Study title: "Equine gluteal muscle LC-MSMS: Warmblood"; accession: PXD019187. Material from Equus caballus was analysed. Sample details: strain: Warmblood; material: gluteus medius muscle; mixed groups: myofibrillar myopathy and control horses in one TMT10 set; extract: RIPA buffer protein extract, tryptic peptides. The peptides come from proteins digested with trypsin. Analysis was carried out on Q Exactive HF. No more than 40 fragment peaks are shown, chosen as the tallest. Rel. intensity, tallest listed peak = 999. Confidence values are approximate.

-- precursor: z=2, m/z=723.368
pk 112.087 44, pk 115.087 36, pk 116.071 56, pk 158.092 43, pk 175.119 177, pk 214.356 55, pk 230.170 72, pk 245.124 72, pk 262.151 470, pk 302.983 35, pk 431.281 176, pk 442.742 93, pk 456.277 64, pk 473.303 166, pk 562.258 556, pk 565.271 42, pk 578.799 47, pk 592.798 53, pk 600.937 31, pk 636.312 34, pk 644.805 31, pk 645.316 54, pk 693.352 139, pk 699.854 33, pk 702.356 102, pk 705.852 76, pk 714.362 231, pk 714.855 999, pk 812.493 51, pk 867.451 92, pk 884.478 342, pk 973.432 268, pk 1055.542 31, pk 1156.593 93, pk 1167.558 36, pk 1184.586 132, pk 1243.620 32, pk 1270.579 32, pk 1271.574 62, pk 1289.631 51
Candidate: (+229.16)-SRPGAADGGGESR
How sure: 99%
Other possibilities: n/a
Calculated mass: 1444.7222 Da
Explained intensity: 79%
Cleavages seen: 6 of 12
From protein: Immunoglobulin-like and fibronectin type III domain-containing protein 1 (A0A3Q2HDI2)
Position in protein: 1545-1557
Observed mass: 1444.721 Da
Order not fixed by the main ion series: P3-D7
Ion assignments: [(112.087, "immonium R-NH3"), (158.092, "y1-NH3"), (175.119, "y1"), (230.170, "cleaved tag"), (245.124, "y2-NH3"), (262.151, "y2"), (442.742, "b7²⁺"), (456.277, "b2-NH3"), (473.303, "b2"), (562.258, "y6"), (565.271, "y12²⁺"), (592.798, "b11²⁺"), (636.312, "b12²⁺"), (714.362, "precursor-H2O²⁺"), (714.855, "precursor-NH3²⁺"), (867.451, "b7-NH3"), (884.478, "b7"), (973.432, "y11"), (1055.542, "b10"), (1156.593, "a11"), (1167.558, "b11-NH3"), (1184.586, "b11")]